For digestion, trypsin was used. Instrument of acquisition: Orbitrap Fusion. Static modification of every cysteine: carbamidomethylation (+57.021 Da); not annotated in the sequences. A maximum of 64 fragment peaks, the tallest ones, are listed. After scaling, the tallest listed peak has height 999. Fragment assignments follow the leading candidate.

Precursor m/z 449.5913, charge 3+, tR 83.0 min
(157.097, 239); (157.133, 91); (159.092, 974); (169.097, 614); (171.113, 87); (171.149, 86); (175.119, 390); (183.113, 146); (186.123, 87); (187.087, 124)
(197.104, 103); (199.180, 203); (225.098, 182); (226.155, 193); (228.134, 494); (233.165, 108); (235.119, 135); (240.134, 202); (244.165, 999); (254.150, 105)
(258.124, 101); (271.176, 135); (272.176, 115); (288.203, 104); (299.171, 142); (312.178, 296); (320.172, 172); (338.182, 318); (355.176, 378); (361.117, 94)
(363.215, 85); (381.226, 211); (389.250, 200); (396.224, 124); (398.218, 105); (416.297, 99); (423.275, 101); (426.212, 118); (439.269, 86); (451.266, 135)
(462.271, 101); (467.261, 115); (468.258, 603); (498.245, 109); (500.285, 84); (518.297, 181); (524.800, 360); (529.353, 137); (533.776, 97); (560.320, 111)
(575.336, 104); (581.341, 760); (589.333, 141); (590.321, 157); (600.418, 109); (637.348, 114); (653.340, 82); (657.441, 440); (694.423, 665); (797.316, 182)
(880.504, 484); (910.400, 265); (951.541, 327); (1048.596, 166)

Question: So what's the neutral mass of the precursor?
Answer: 1345.752 Da, which is the difference m/z − 1.00728 multiplied by 3.

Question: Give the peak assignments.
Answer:
244.165 y2
381.226 y3
468.258 y4
581.341 y5
694.423 y6
880.504 y7
951.541 y8
1048.596 y9
524.800 y9++
560.320 y10++
228.134 b3
299.171 b4
396.224 b5
467.261 b6
653.340 b7
226.155 y2-H2O
363.215 y3-H2O
271.176 a4
439.269 a6
157.097 internal GV
169.097 internal AP
171.113 internal VA
197.104 internal SH-CO
225.098 internal SH
235.119 internal HP
240.134 internal APA
258.124 internal AW
320.172 internal LSH-H2O
338.182 internal LSH
355.176 internal PAW
426.212 internal APAW
451.266 internal LLSH
500.285 internal WLLS
159.092 W immonium

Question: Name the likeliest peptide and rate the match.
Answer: AGVAPAWLLSHPK (prob. 99%)